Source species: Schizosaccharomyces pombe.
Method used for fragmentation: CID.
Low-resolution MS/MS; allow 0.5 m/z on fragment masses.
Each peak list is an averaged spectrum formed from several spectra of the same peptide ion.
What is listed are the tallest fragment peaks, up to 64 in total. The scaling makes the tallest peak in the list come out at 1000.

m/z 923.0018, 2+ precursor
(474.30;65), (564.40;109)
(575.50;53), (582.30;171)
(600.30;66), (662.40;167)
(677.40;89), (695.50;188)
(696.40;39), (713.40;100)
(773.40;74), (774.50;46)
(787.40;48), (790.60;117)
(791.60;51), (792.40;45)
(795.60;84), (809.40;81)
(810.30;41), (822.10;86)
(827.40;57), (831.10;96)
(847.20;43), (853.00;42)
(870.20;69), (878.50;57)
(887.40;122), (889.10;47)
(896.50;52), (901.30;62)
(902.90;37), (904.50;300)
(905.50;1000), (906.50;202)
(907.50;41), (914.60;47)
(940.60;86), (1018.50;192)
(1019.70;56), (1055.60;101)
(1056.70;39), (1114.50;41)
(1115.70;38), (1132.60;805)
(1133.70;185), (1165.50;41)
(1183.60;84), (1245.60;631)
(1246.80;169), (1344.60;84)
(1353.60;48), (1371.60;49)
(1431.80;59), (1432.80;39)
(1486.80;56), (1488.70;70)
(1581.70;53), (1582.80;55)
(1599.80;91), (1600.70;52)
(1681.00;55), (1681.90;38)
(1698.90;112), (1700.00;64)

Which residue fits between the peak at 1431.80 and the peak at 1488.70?
Gap 56.90: glycine (G), residue mass 57.02.

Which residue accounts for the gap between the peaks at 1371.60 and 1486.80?
That is a gap of 115.20, so it matches aspartate (D) (residue mass 115.03).

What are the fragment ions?
474.30	y4
662.40	y6
790.60	y7
905.50	y8
1018.50	y9
1132.60	y10
1245.60	y11
1344.60	y12
1431.80	y13
1488.70	y14
795.60	y15++
831.10	y16++
600.30	b7
713.40	b8
827.40	b9
940.60	b10
1055.60	b11
1183.60	b12
1371.60	b14
1486.80	b15
1599.80	b16
1698.90	b17
773.40	y7-NH3
887.40	y8-H2O
1114.50	y10-H2O
822.10	y16-H2O++
582.30	b7-H2O
695.50	b8-H2O
809.40	b9-H2O
1681.00	b17-H2O
774.50	y7-NH3 M+1
791.60	y7 M+1
810.30	b9-H2O M+1
906.50	y8 M+1
1056.70	b11 M+1
1133.70	y10 M+1
1432.80	y13 M+1
1600.70	b16 M+1
1700.00	b17 M+1

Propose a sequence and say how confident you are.
IAATGSVLNIDQSTDIVK (prob. 99%)

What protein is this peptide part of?
Ribosome biogenesis protein bms1 (bms1, O94653), residues 851 to 868.